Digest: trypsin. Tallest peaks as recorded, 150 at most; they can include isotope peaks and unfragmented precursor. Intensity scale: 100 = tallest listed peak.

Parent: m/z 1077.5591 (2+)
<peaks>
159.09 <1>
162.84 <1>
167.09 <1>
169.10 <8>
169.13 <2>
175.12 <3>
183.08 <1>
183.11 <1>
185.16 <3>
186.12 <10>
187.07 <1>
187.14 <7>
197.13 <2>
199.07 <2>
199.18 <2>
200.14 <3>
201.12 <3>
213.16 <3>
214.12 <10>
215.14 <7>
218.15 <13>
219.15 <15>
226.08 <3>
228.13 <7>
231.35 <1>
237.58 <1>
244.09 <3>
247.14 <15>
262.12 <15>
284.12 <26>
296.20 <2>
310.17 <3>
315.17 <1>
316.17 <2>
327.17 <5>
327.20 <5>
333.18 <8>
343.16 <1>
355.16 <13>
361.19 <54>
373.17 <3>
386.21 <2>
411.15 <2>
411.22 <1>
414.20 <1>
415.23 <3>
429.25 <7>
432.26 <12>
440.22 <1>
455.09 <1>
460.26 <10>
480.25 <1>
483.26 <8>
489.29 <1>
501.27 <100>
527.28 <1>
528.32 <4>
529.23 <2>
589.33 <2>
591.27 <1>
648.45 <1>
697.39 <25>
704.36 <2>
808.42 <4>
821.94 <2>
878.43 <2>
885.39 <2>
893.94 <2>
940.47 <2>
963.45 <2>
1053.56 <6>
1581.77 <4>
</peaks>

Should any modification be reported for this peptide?
No, nothing to report.

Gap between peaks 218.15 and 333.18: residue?
Between the peaks lies a gap of 115.03, matching aspartate (D), for which the residue mass is 115.03.

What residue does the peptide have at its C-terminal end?
Lysine, written K.

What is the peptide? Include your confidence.
VFNVLGENIDLNEPVPADAK (very high)

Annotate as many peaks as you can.
mz,ion
169.10,int PA
169.13,int PV-28
185.16,int VL-28
186.12,int NV-28
187.07,int GE
197.13,int PV
200.14,y2-18
201.12,y2-17
213.16,int VL
214.12,int NV
218.15,y2
219.15,a2
226.08,int EN-18
228.13,int NI
244.09,int EN
247.14,b2
262.12,int FN
284.12,int PAD
315.17,y3-18
327.20,int NVL
333.18,y3
343.16,int NID
355.16,int PADA
361.19,b3
386.21,y4-18
414.20,int LGEN
432.26,a4
440.22,int NEPV
460.26,b4
483.26,y5-18
501.27,y5
527.28,y10^2
697.39,y7
808.42,y8-18
940.47,y9
1053.56,y10
1581.77,y15

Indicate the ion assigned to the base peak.
The peak at m/z 501.27 is the ion y5, which here means the last 5 residues (PADAK), charge 1+.

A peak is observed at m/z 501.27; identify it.
m/z 501.27 is identified as y5, representing the last 5 residues (PADAK), charge 1+.